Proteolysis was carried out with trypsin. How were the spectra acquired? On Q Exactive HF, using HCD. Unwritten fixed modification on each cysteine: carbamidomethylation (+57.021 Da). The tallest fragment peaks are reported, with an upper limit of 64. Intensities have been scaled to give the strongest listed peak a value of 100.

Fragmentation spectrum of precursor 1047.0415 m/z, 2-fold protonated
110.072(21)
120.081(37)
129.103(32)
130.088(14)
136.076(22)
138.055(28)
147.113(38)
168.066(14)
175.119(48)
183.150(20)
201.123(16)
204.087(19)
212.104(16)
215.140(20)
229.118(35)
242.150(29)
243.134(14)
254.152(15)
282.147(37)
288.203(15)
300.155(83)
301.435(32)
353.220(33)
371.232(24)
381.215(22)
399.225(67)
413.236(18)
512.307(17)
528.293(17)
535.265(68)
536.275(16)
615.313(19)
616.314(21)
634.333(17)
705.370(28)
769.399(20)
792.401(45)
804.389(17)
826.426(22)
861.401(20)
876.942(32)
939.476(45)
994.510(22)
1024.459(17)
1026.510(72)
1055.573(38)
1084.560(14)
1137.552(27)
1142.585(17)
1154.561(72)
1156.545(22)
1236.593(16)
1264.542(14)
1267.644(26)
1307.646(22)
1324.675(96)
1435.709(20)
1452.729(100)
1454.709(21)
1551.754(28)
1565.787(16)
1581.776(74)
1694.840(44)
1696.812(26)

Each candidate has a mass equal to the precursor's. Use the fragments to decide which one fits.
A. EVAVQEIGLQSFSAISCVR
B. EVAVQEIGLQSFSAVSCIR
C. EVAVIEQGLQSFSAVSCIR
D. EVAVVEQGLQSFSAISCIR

Chosen: C (EVAVIEQGLQSFSAVSCIR).

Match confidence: confident
Marked peaks: y1 at 175.119; y2 at 288.203; y4 at 535.265; y5 at 634.333; y6 at 705.370; y7 at 792.401; y8 at 939.476; y9 at 1026.510; y10 at 1154.561; y11 at 1267.644; y12 at 1324.675; y13 at 1452.729; y14 at 1581.776; y15 at 1694.840; b2 at 229.118; b3 at 300.155; b4 at 399.225; b5 at 512.307; b7 at 769.399; b8 at 826.426; y5-H2O at 616.314; y10-NH3 at 1137.552; y12-NH3 at 1307.646; y13-NH3 at 1435.709; b3-H2O at 282.147; b4-H2O at 381.215; a2 at 201.123; a4 at 371.232; int. IE-CO at 215.140; int. LQ at 242.150; int. IE at 243.134; int. AVIE at 413.236; immonium F at 120.081